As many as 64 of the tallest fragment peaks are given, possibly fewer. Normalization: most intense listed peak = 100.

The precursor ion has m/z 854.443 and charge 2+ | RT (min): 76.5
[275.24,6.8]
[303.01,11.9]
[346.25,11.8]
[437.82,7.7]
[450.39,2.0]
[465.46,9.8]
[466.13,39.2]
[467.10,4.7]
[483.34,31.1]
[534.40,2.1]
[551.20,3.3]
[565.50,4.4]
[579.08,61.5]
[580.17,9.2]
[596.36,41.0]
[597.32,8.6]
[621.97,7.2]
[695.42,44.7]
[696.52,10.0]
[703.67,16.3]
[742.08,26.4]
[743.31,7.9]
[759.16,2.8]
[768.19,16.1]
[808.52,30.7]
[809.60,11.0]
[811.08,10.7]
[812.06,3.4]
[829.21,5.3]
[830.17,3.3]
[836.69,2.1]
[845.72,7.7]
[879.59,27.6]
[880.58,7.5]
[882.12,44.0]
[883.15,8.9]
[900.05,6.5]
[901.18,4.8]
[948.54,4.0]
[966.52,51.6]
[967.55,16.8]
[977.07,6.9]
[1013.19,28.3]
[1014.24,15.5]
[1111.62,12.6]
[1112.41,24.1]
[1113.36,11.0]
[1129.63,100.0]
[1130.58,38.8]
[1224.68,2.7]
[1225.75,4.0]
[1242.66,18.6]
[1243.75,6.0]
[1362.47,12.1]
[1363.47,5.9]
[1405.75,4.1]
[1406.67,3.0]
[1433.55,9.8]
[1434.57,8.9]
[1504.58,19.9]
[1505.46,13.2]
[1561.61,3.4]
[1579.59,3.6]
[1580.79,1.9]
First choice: [+42.0106]-MEYIYSALVLHAAGK
Probability: 0.99
Mods: acetylation on the N-terminus
Monoisotopic mass: 1706.8702 Da
Backbone bonds with an ion: 14 of 14
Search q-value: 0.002
Precursor neutral mass: 1706.871 Da
Residues whose order the peaks leave open: none
Peaks accounted for: y11+ = 1129.63, b4+ = 579.08, y10+ = 966.52, y7+ = 695.42, y6+ = 596.36, b3+ = 466.13, y11+ 13C = 1130.58, y5+ = 483.34, y8+ = 808.52, b8+ = 1013.19, y9+ = 879.59, b5+ = 742.08, b9+ = 1112.41, b13+ = 1504.58, y12+ = 1242.66, y10+ 13C = 967.55, y13++ = 703.67, y14++ = 768.19, b8+ 13C = 1014.24, b13+ 13C = 1505.46, y11-H2O+ = 1111.62, b11+ = 1362.47, b2+ = 303.01, y4+ = 346.25, b9+ 13C = 1113.36, y8+ 13C = 809.60, b6-H2O+ = 811.08, y7+ 13C = 696.52, b12+ = 1433.55, b4+ 13C = 580.17, b12+ 13C = 1434.57, y6+ 13C = 597.32, y9+ 13C = 880.58, y12++ = 621.97, y12+ 13C = 1243.75, b11+ 13C = 1363.47, b6+ = 829.21, b3+ 13C = 467.10, y11++ = 565.50, y10-H2O+ = 948.54, b14+ = 1561.61, b6-H2O+ 13C = 812.06, b6+ 13C = 830.17, a4+ = 551.20, y12-H2O+ = 1224.68

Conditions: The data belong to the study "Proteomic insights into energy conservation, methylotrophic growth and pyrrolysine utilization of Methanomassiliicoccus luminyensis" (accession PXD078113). The sample material stems from Methanomassiliicoccus luminyensis B10. Sample details: strain: B10 (DSM 25720); material: cell pellet; medium: Mpt1 medium with 16.7 mM trimethylamine; setting: anoxic batch culture, H2/CO2 80:20, 37 °C, dark; time: early exponential growth phase; extract: whole-cell protein, SDS-PAGE in-gel digest. Digestion protease: trypsin. Fragmentation: CID; instrument: LTQ Orbitrap. Low-resolution MS/MS; allow 0.5 m/z on fragment masses.